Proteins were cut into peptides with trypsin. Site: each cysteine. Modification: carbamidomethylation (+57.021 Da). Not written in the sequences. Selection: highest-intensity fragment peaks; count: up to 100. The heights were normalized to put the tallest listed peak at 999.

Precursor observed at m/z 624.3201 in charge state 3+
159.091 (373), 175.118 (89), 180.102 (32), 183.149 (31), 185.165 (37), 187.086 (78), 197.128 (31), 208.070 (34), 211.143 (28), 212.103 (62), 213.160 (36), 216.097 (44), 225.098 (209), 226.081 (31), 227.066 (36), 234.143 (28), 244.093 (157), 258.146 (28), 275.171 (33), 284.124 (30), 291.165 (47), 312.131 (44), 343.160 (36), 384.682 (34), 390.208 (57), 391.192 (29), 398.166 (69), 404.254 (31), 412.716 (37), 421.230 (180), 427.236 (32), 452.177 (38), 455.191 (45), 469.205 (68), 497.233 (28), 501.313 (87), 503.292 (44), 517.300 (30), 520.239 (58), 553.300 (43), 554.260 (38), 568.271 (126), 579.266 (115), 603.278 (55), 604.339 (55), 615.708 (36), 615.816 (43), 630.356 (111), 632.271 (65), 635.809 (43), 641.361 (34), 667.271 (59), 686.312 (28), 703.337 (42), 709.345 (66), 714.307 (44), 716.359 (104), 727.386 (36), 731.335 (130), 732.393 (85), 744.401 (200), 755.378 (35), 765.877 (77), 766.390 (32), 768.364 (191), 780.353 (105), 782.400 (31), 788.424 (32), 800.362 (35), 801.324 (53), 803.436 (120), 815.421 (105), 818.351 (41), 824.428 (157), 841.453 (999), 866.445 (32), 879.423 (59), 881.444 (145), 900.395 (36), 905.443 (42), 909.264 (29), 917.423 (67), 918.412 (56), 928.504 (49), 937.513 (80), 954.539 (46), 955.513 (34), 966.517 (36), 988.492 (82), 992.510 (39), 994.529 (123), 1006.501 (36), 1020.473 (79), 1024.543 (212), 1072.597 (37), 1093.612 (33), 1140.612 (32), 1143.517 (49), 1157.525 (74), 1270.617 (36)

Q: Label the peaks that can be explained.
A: 841.453 = y7 | 159.091 = imm. W | 744.401 = y6 | 421.230 = y7 2+ | 824.428 = y7-NH3 | 731.335 = b7 | 568.271 = b6 | 630.356 = y5 | 175.118 = y1 | 501.313 = y4 | 937.513 = y8-NH3 | 398.166 = PDAN internal | 469.205 = PDANA internal | 917.423 = b8 | 954.539 = y8 | 455.191 = PNEN internal | 714.307 = b7-NH3 | 703.337 = a7 | 554.260 = PNENV internal | 412.716 = y7-NH3 2+ | 900.395 = b8-NH3 | 1140.612 = y9 | 197.128 = b2 | 284.124 = PDA internal | 497.233 = b5

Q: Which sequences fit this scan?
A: {"VPDANAYWLPNENVIR": "confident"}
Looks chimeric with: DQVLFIHDCLDELQK (3+, m/z 624.98): 244.093 = b2 | 275.171 = y2 | 343.160 = b3 | 517.300 = y4 | 905.443 = y7 | 1157.525 = y9